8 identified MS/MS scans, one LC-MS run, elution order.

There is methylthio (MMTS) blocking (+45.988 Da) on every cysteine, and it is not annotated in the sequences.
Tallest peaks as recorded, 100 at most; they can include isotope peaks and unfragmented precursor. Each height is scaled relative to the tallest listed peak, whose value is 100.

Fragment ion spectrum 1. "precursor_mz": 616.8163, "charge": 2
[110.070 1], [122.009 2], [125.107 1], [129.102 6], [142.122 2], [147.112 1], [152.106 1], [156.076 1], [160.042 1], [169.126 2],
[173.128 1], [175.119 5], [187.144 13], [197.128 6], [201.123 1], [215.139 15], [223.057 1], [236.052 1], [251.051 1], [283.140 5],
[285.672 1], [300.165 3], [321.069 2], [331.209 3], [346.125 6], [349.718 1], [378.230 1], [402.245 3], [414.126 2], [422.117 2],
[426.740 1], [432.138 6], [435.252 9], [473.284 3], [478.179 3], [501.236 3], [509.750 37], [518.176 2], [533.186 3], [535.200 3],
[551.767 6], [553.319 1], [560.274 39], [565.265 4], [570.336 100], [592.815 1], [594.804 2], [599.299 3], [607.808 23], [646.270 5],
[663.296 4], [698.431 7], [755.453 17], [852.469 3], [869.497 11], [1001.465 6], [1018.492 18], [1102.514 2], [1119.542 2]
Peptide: LTCNGKPAAGVR
Certainty: 0.99
Explained peaks: y1 +R = 175.119 | y3 +GV = 331.209 | y4 +A = 402.245 | y5 +A = 473.284 | y6 +P = 570.336 | y6++ = 285.672 | y7 +K = 698.431 | y7++ = 349.718 | y8 +G = 755.453 | y8++ = 378.230 | y9 +N = 869.497 | y9++ = 435.252 | y10 +C = 1018.492 | y10++ = 509.750 | y11 +T = 1119.542 | y11++ = 560.274 | b2 +LT = 215.139 | b4 +CN = 478.179 | b5 +G = 535.200 | b6 +K = 663.296 | y9-NH3 = 852.469 | y9-NH3++ = 426.740 | y10-NH3 = 1001.465 | y10-NH3++ = 501.236 | y11-NH3 = 1102.514 | b2-H2O = 197.128 | b3-H2O = 346.125 | b5-NH3 = 518.176 | b6-NH3 = 646.270 | a2 = 187.144 | precursor-H2O++ = 607.808 | internal TC-CO = 223.057 | internal TC = 251.051 | internal NGK = 300.165 | internal CNG = 321.069 | internal TCNG = 422.117

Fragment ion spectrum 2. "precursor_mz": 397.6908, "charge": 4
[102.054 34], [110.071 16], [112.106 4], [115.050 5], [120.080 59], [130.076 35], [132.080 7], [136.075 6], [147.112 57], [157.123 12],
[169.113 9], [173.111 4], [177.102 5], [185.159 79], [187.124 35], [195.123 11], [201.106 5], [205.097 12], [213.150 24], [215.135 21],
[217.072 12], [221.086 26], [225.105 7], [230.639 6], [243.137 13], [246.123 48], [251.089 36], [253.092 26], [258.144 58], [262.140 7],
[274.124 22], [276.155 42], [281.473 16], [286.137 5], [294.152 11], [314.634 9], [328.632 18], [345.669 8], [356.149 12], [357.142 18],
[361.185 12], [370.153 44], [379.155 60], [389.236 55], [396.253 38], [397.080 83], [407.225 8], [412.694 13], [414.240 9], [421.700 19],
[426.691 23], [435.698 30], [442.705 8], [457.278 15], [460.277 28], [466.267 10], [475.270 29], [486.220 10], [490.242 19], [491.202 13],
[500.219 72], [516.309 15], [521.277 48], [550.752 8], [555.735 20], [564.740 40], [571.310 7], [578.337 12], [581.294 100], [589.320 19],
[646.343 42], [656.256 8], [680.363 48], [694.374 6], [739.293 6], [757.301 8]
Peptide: DHHEHTLEEALEK
Certainty: 0.99
Explained peaks: y1 +K = 147.112 | y2 +E = 276.155 | y3 +L = 389.236 | y3++ = 195.123 | y4 +A = 460.277 | y4++ = 230.639 | y5 +E = 589.320 | b2 +DH = 253.092 | b5 +HEH = 656.256 | b5++ = 328.632 | b6 +T = 757.301 | b6++ = 379.155 | b7++ +L = 435.698 | b8++ +E = 500.219 | b9++ +E = 564.740 | y2-H2O = 258.144 | y5-H2O = 571.310 | y7-H2O++ = 407.225 | b6-H2O = 739.293 | b6-H2O++ = 370.153 | b7-H2O++ = 426.691 | b9-H2O++ = 555.735 | imm E = 102.054 | imm H = 110.071

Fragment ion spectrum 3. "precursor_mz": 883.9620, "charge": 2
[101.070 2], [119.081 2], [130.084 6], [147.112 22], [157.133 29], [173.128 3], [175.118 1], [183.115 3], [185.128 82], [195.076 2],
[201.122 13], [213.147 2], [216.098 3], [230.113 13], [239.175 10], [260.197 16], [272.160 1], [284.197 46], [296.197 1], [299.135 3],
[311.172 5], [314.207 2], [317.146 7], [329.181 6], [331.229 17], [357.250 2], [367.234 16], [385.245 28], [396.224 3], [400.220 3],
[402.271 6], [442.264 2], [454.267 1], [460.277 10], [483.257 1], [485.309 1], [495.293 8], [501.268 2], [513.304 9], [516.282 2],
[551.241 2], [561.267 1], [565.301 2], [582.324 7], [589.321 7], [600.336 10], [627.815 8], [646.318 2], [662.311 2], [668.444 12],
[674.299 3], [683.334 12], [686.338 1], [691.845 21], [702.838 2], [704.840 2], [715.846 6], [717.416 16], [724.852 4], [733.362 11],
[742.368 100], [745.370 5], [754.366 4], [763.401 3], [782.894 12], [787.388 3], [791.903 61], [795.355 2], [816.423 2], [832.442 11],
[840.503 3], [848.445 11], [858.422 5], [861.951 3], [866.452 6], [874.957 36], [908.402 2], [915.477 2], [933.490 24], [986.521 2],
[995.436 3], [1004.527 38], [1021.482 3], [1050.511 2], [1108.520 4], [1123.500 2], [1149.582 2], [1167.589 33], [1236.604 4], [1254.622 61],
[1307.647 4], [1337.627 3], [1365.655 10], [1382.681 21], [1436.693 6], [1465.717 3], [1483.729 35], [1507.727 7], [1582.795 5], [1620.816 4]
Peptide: ALVTQSYATDKEEALK
Certainty: 0.99
Explained peaks: y1 +K = 147.112 | y2 +L = 260.197 | y4 +EA = 460.277 | y5 +E = 589.321 | y6 +K = 717.416 | y7 +D = 832.442 | y8 +T = 933.490 | y9 +A = 1004.527 | y10 +Y = 1167.589 | y11 +S = 1254.622 | y11++ = 627.815 | y12 +Q = 1382.681 | y12++ = 691.845 | y13 +T = 1483.729 | y13++ = 742.368 | y14 +V = 1582.795 | y14++ = 791.903 | y15++ +L = 848.445 | b2 +AL = 185.128 | b3 +V = 284.197 | b4 +T = 385.245 | b5 +Q = 513.304 | b6 +S = 600.336 | b7 +Y = 763.401 | b10 +ATD = 1050.511 | b12 +KE = 1307.647 | b13 +E = 1436.693 | b14 +A = 1507.727 | b14++ = 754.366 | b15 +L = 1620.816 | y1-NH3 = 130.084 | y3-NH3 = 314.207 | y4-H2O = 442.264 | y8-H2O = 915.477 | y9-H2O = 986.521 | y10-H2O = 1149.582 | y11-H2O = 1236.604 | y12-NH3 = 1365.655 | y12-NH3++ = 683.334 | y13-H2O = 1465.717 | y13-H2O++ = 733.362 | y14-H2O++ = 782.894 | b4-H2O = 367.234 | b5-H2O = 495.293 | b6-H2O = 582.324 | b8-H2O = 816.423 | a2 = 157.133 | a4 = 357.250 | a5 = 485.309 | precursor-H2O++ = 874.957 | internal VT-CO = 173.128 | internal VT-H2O = 183.115 | internal VT = 201.122 | internal QS = 216.098 | internal TQ = 230.113 | internal TQS-H2O = 299.135 | internal VTQ-H2O = 311.172 | internal TQS = 317.146 | internal VTQ = 329.181 | imm Q = 101.070

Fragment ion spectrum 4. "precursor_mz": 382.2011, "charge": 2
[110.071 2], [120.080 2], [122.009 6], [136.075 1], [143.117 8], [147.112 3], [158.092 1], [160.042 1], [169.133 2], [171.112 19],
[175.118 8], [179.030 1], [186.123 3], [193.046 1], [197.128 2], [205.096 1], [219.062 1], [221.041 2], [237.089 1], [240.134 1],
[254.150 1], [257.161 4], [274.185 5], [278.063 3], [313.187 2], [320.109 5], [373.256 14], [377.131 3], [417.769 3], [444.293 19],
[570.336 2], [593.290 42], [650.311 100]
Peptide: LGCAVVR
Certainty: 0.99
Explained peaks: y1 +R = 175.118 | y2 +V = 274.185 | y3 +V = 373.256 | y4 +A = 444.293 | y5 +C = 593.290 | y6 +G = 650.311 | b2 +LG = 171.112 | b3 +C = 320.109 | y1-NH3 = 158.092 | y2-NH3 = 257.161 | a2 = 143.117 | internal CA-CO = 193.046 | internal CA = 221.041 | internal GCA = 278.063 | internal GCAV = 377.131

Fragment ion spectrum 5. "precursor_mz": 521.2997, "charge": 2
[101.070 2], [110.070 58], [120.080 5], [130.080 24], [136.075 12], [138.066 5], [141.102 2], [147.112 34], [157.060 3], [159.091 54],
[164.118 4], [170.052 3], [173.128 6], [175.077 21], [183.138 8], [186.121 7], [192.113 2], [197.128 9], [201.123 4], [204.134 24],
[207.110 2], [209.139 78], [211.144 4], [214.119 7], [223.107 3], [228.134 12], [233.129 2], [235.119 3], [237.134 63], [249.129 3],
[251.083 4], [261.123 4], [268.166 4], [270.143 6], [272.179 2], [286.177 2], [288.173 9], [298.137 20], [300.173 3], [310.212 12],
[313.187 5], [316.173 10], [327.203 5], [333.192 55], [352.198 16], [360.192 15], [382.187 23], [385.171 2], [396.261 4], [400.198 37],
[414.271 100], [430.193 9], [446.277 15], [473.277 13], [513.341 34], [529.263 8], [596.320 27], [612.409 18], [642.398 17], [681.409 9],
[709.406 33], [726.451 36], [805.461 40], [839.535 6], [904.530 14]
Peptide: HVYPVIWK
Certainty: 0.99
Explained peaks: y1 +K = 147.112 | y2 +W = 333.192 | y3 +I = 446.277 | y5 +PV = 642.398 | y6 +Y = 805.461 | y7 +V = 904.530 | b2 +HV = 237.134 | b3 +Y = 400.198 | b4++ +P = 249.129 | b5 +V = 596.320 | b6 +I = 709.406 | y5-NH3++ = 313.187 | b3-H2O = 382.187 | a2 = 209.139 | a6 = 681.409 | internal PV = 197.128 | internal YP-CO = 233.129 | internal YP = 261.123 | internal IW = 300.173 | internal PVI = 310.212 | internal VYP = 360.192 | internal YPVI = 473.277 | imm H = 110.070 | imm Y = 136.075 | imm W = 159.091

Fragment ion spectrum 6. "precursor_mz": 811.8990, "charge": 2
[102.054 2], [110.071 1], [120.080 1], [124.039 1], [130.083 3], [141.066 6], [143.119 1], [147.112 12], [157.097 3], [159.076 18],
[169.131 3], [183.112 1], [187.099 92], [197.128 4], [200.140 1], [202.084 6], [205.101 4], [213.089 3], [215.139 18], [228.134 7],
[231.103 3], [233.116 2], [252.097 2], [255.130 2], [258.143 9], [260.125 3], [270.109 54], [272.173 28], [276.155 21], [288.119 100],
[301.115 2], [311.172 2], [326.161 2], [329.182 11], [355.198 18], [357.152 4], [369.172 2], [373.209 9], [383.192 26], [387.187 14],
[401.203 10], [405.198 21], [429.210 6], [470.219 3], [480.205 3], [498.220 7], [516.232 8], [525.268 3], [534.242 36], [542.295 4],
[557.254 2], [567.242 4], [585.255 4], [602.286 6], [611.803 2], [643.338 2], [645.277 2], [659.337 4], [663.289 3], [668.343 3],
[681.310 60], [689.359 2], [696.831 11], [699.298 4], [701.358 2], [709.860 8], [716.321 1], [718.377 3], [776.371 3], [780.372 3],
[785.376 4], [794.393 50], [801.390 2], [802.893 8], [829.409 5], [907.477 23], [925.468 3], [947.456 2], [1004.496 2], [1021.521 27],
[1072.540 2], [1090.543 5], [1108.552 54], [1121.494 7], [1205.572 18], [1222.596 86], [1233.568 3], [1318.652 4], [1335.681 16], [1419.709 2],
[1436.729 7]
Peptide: GETLNSNLLFEEEK
Certainty: 0.99
Explained peaks: y1 +K = 147.112 | y2 +E = 276.155 | y3 +E = 405.198 | y4 +E = 534.242 | y5 +F = 681.310 | y6 +L = 794.393 | y7 +L = 907.477 | y8 +N = 1021.521 | y9 +S = 1108.552 | y10 +N = 1222.596 | y10++ = 611.803 | y11 +L = 1335.681 | y11++ = 668.343 | y12 +T = 1436.729 | b3 +GET = 288.119 | b4 +L = 401.203 | b7 +NSN = 716.321 | b8 +L = 829.409 | y2-H2O = 258.143 | y3-H2O = 387.187 | y4-H2O = 516.232 | y8-NH3 = 1004.496 | y9-H2O = 1090.543 | y10-NH3 = 1205.572 | y11-NH3 = 1318.652 | y11-H2O++ = 659.337 | y12-NH3 = 1419.709 | y12-H2O++ = 709.860 | b3-H2O = 270.109 | b4-H2O = 383.192 | b5-NH3 = 498.220 | b6-NH3 = 585.255 | b7-NH3 = 699.298 | b9-NH3 = 925.468 | b10-NH3 = 1072.540 | a2 = 159.076 | a3 = 260.125 | a4 = 373.209 | precursor-H2O++ = 802.893 | internal TL-H2O = 197.128 | internal LN-CO = 200.140 | internal NS = 202.084 | internal TL = 215.139 | internal LN = 228.134 | internal TLN-H2O = 311.172 | internal TLN = 329.182 | internal LNSN = 429.210 | imm E = 102.054 | imm F = 120.080

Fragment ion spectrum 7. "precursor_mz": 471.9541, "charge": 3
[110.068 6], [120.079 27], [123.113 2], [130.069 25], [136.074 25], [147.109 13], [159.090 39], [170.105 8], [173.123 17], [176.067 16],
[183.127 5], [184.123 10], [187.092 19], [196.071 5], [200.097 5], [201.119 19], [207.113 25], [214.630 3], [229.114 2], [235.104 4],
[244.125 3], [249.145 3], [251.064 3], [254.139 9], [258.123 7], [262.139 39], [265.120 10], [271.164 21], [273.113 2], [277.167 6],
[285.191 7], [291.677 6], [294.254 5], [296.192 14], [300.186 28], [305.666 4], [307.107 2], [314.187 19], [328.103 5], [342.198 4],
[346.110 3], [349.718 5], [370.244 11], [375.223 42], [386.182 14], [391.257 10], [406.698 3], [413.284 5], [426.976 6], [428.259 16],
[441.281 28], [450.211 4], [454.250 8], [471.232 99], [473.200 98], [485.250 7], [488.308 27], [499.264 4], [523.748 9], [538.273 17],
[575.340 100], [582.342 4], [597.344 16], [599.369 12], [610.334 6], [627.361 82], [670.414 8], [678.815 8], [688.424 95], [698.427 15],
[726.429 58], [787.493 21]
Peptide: KIQAWVLSLLDK
Certainty: 0.99
Explained peaks: y2 +DK = 262.139 | y3 +L = 375.223 | y4 +L = 488.308 | y5 +S = 575.340 | y6 +L = 688.424 | y7 +V = 787.493 | b3 +KIQ = 370.244 | b4 +A = 441.281 | b5 +W = 627.361 | b5++ = 314.187 | b6 +V = 726.429 | y6-H2O = 670.414 | b5-NH3 = 610.334 | a4 = 413.284 | a5 = 599.369 | internal AW = 258.123 | internal QAW = 386.182 | internal QAWV = 485.250 | internal IQAW = 499.264 | imm W = 159.090

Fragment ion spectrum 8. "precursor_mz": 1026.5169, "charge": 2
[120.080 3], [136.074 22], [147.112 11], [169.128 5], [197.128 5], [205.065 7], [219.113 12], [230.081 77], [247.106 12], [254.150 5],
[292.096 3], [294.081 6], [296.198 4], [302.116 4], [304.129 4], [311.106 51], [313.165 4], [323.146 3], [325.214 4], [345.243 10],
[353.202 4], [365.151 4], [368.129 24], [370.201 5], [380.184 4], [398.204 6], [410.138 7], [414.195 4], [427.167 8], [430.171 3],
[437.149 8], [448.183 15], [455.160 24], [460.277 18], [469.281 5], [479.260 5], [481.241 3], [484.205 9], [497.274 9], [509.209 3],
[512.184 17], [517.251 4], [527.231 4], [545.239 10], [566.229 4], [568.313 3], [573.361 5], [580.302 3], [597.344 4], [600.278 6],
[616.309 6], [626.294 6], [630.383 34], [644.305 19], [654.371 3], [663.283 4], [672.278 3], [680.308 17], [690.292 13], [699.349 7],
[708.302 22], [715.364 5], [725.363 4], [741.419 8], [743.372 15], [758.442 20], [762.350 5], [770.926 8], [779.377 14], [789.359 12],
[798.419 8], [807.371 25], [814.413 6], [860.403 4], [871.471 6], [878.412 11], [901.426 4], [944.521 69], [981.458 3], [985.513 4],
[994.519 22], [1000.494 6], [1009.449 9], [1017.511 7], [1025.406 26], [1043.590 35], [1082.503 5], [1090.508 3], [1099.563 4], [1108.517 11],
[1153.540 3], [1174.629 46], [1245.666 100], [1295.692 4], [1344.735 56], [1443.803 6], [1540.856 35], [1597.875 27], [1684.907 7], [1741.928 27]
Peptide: YM(ox)GSGPVVAMVWQGLDVVK
Certainty: 0.99
Explained peaks: y1 +K = 147.112 | y4 +DVV = 460.277 | y5 +L = 573.361 | y6 +G = 630.383 | y7 +Q = 758.442 | y8 +W = 944.521 | y9 +V = 1043.590 | y10 +M = 1174.629 | y11 +A = 1245.666 | y12 +V = 1344.735 | y13 +V = 1443.803 | y14 +P = 1540.856 | y14++ = 770.926 | y15 +G = 1597.875 | y16 +S = 1684.907 | y17 +G = 1741.928 | y17++ = 871.471 | b2 +YM(ox) = 311.106 | b3 +G = 368.129 | b4 +S = 455.160 | b5 +G = 512.184 | b7 +PV = 708.302 | b8 +V = 807.371 | b9 +A = 878.412 | b10 +M = 1009.449 | b11 +V = 1108.517 | y7-NH3 = 741.419 | b2-CH4SO = 247.106 | b3-CH4SO = 304.129 | b4-H2O = 437.149 | b5-CH4SO = 448.183 | b6-CH4SO = 545.239 | b7-CH4SO = 644.305 | b7-H2O = 690.292 | b8-CH4SO = 743.372 | b8-H2O = 789.359 | b9-CH4SO = 814.413 | b9-H2O = 860.403 | b11-H2O = 1090.508 | a4 = 427.167 | a7 = 680.308 | a8 = 779.377 | a10 = 981.458 | precursor-CH4SO++ = 994.519 | precursor-H2O++ = 1017.511 | internal PV = 197.128 | internal M(ox)G = 205.065 | internal GPV = 254.150 | internal M(ox)GS = 292.096 | internal PVV = 296.198 | internal QGLD = 414.195 | internal PVVAMV = 597.344 | imm Y = 136.074

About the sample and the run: Sample species: Heligmosomoides polygyrus bakeri. Conditions of this sample: material: excretory-secretory products; time: L4 stage (6 days post infection). Proteins were subjected to digestion with trypsin. Measurements were performed with LTQ Orbitrap Elite as the instrument.